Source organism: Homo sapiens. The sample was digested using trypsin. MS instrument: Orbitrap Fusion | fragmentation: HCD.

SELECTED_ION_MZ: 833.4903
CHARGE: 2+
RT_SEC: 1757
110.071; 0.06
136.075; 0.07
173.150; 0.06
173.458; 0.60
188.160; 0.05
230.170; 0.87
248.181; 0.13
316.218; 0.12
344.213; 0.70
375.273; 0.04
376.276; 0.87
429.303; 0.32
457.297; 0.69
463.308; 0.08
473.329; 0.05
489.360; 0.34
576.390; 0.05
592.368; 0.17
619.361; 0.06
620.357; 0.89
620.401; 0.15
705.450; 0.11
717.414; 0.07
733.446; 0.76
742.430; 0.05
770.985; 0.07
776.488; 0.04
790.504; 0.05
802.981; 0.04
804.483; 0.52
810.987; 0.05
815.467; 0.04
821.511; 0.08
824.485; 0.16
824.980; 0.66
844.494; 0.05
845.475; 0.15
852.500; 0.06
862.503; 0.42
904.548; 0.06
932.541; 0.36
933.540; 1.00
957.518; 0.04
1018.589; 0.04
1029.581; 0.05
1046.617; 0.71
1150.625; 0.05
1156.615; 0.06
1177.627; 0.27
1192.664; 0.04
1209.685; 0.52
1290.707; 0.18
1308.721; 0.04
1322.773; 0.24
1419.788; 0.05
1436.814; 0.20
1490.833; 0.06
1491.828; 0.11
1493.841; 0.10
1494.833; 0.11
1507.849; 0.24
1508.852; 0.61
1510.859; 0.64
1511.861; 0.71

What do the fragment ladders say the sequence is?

With m/z 833.4903 and charge 2+, the precursor has a neutral mass of 1664.966 Da.

From a start of water plus a proton (19.018), the y ions read from the C-terminal end:
y1 376.276: +357.258 = K(+229.16)
y2 489.360: +113.084 = L/I
y3 620.401: +131.041 = M
y5 862.503: +242.102 = a gap consistent with N + Q
y6 933.540: +71.037 = A
y7 1046.617: +113.077 = L/I
y8 1209.685: +163.068 = Y
y9 1322.773: +113.088 = L/I
From the last y ion up to MH+: 343.20 = N with the terminal +229.16

From a start of one proton (1.007), the b ions read from the N-terminal end:
b1 344.213: +343.206 = N with the terminal +229.16
b2 457.297: +113.084 = L/I
b3 620.357: +163.060 = Y
b4 733.446: +113.089 = L/I
b5 804.483: +71.037 = A
b6 932.541: +128.058 = Q
b8 1177.627: +245.086 = a gap consistent with M + N
b9 1290.707: +113.080 = L/I
Spacing between the final b ion and MH+ minus water: 357.26 = K(+229.16)

Joining the ladders at b 932.541 and y 620.401: 114.04 = N

The spectrum is assigned to [TMT6plex]-NLYLAQNMLK[TMT6plex], calculated mass 1664.969 Da. Caveat: nothing in these steps tells L from I.

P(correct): 0.99
Assignments:
136.075: immonium Y
230.170: cleaved tag
316.218: a1
344.213: b1
376.276: y1
429.303: a2
457.297: b2
489.360: y2
592.368: a3
620.357: b3
620.401: y3
705.450: a4
717.414: y4-NH3
733.446: b4
776.488: a5
804.483: b5
824.485: p-H2O 2+
824.980: p-NH3 2+
845.475: y5-NH3
862.503: y5
904.548: a6
932.541: b6
933.540: y6
1046.617: y7
1177.627: b8
1192.664: y8-NH3
1209.685: y8
1290.707: b9
1322.773: y9